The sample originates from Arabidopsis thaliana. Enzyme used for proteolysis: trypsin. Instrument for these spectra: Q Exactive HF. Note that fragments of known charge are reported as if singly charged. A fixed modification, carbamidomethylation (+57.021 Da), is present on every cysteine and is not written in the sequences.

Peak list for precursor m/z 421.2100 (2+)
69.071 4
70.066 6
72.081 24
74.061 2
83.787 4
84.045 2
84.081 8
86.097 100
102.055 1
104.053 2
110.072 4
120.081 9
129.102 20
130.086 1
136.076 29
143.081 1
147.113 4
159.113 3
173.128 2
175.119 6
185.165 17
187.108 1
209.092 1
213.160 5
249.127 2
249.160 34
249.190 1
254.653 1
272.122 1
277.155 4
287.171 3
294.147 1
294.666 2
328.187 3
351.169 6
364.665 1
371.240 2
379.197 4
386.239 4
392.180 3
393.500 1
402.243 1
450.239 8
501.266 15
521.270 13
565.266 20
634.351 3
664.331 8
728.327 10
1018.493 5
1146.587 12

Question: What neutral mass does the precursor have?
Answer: Neutral mass = 2 × (m/z − 1.00728) = 840.405 Da.

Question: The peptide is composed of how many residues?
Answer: 7 residues.

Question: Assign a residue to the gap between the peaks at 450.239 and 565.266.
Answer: The gap equals 115.027 and corresponds to aspartate (D), which has a residue mass of 115.027.

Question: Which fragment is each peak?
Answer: 147.113 is y1, 294.147 is y2, 351.169 is y3, 450.239 is y4, 565.266 is y5, 728.327 is y6, 364.665 is y6(2+), 277.155 is b2, 392.180 is b3, 129.102 is y1-18, 130.086 is y1-17, 287.171 is y3-64, 386.239 is y4-64, 501.266 is y5-64, 664.331 is y6-64, 249.160 is a2, 272.122 is internal DVG, 72.081 is immonium V, 84.081 is immonium K-17, 86.097 is immonium L/I, 104.053 is immonium M, 136.076 is immonium Y

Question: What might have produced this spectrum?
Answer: IYDVGM(ox)K
P(correct): 99%

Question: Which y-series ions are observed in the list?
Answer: y1, y2, y3, y4, y5 and y6.

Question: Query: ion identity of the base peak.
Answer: What appears at m/z 86.097 is immonium L/I, namely the immonium ion of leucine or isoleucine.